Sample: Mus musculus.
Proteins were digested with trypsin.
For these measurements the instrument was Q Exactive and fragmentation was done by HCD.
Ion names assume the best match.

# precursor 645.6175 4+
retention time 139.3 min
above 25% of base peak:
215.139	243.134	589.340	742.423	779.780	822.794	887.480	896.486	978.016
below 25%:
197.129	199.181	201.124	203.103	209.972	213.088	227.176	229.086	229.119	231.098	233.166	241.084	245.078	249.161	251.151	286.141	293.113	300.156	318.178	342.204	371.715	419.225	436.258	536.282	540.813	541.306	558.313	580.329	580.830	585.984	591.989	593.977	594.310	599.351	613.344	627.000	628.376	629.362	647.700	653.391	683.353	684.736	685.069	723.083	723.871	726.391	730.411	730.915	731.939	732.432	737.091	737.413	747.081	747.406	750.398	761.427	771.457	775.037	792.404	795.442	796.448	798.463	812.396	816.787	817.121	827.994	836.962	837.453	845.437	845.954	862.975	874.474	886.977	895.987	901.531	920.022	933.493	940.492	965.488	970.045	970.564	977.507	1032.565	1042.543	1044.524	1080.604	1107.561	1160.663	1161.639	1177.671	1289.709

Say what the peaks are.
  742.42 y(7)
  371.72 y(7) 2+
  540.81 y(10) 2+ +PQL
  1177.67 y(11) +P
  589.34 y(11) 2+
  653.39 y(12) 2+ +K
  771.46 y(14) 2+ +HV
  827.99 y(15) 2+ +I
  901.53 y(16) 2+ +F
  684.74 y(18) 3+ +IH
  723.08 y(19) 3+ +D
  779.78 y(21) 3+ +GL
  822.79 y(22) 3+ +E
  243.13 b(2) +IE
  300.16 b(3) +G
  862.98 b(15) 2+
  541.31 y(5)-NH3
  580.33 y(11)-H2O 2+
  580.83 y(11)-NH3 2+
  215.14 a(2)
  201.12 LD-CO internal
  229.12 LD internal
  251.15 IH internal
  286.14 GLD internal
  342.20 LDI internal
  436.26 PPQL internal
  685.07 y(18) 3+ M+1

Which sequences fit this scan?
IEGLDIHFIHVKPPQLPSGRTPK
Estimated confidence: 99%